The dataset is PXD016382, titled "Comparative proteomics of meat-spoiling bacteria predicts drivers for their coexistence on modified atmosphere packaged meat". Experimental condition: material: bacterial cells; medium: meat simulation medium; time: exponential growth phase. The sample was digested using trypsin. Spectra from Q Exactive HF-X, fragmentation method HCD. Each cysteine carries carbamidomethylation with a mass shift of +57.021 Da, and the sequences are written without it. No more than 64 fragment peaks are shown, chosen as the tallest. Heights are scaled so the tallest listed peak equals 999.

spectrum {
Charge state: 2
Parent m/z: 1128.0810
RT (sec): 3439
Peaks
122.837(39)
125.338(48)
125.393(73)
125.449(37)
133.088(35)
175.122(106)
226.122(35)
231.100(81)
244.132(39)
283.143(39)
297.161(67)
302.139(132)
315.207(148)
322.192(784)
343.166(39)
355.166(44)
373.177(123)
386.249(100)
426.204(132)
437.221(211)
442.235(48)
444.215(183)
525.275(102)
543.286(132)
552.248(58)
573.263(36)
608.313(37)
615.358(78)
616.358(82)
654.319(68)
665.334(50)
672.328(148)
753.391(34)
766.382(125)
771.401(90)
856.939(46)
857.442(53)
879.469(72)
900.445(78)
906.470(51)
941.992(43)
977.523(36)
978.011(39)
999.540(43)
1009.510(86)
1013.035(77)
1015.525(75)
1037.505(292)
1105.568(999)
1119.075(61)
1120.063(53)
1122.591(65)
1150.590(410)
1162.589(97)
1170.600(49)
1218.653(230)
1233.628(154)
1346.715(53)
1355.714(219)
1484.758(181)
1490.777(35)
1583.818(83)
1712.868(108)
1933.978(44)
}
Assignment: TEAAAVEVEHLPEITIDDFR, 0.99
PTMs: none
Molecular formula: C99H155N25O35
Calculated mass: 2254.1117 Da
Bonds covered: 17 of 19
Organism: Brochothrix thermosphacta
Neutral mass: 2254.147 Da
Order not shown by the fragments: T1-E2, P12-E13
Fragment annotation: 175.12 (y1), 322.19 (y2), 437.22 (y3), 552.25 (y4), 665.33 (y5), 766.38 (y6), 879.47 (y7), 1105.57 (y9), 1218.65 (y10), 1355.71 (y11), 1484.76 (y12), 1583.82 (y13), 1712.87 (y14), 856.94 (y14²⁺), 906.47 (y15²⁺), 941.99 (y16²⁺), 1013.04 (y18²⁺), 231.10 (b2), 302.14 (b3), 373.18 (b4), 444.22 (b5), 543.29 (b6), 672.33 (b7), 771.40 (b8), 900.45 (b9), 1037.51 (b10), 1150.59 (b11), 1933.98 (b18), 355.17 (b4-H2O), 426.20 (b5-H2O), 525.28 (b6-H2O), 654.32 (b7-H2O), 753.39 (b8-H2O), 1009.51 (a10), 1122.59 (a11), 1119.08 (p-H2O²⁺), 343.17 (internal-EAAA), 857.44 (y14²⁺ 13C)